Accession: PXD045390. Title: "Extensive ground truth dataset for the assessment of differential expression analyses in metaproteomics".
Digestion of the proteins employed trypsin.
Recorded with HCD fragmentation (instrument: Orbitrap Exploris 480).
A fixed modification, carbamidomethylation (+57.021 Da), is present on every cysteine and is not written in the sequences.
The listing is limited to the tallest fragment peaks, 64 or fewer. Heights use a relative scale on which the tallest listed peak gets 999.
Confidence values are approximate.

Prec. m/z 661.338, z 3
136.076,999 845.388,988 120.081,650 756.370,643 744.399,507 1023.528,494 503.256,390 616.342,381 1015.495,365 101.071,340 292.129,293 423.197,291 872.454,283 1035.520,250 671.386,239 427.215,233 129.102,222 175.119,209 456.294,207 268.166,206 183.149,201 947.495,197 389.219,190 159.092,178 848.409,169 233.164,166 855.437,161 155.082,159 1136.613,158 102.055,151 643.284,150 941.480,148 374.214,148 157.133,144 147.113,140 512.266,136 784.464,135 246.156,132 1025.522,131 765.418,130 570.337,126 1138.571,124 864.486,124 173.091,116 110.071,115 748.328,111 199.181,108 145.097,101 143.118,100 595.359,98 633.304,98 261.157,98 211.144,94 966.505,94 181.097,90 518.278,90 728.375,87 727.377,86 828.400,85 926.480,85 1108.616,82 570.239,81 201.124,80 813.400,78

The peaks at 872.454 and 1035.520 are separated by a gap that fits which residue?
The gap amounts to 163.066; the matching residue is tyrosine (Y) at residue mass 163.063.

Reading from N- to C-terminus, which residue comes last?
R (arginine).

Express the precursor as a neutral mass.
1980.992 Da, i.e. (m/z − 1.00728) × 3.

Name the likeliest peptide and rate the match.
LFQVSSEGVYQQLEQAR 99%

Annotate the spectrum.
175.119 -> y1, 246.156 -> y2, 374.214 -> y3, 503.256 -> y4, 616.342 -> y5, 744.399 -> y6, 872.454 -> y7, 1035.520 -> y8, 261.157 -> b2, 389.219 -> b3, 848.409 -> b8, 947.495 -> b9, 727.377 -> y6-NH3, 855.437 -> y7-NH3, 233.164 -> a2, 101.071 -> immonium Q, 102.055 -> immonium E, 120.081 -> immonium F, 136.076 -> immonium Y
Further peaks fit a co-eluting peptide: SGFASPVKDFYLTNPIAR, 3+, precursor 661.68. Ions: 292.129 -> b3, 456.294 -> y4, 570.337 -> y5, 671.386 -> y6, 784.464 -> y7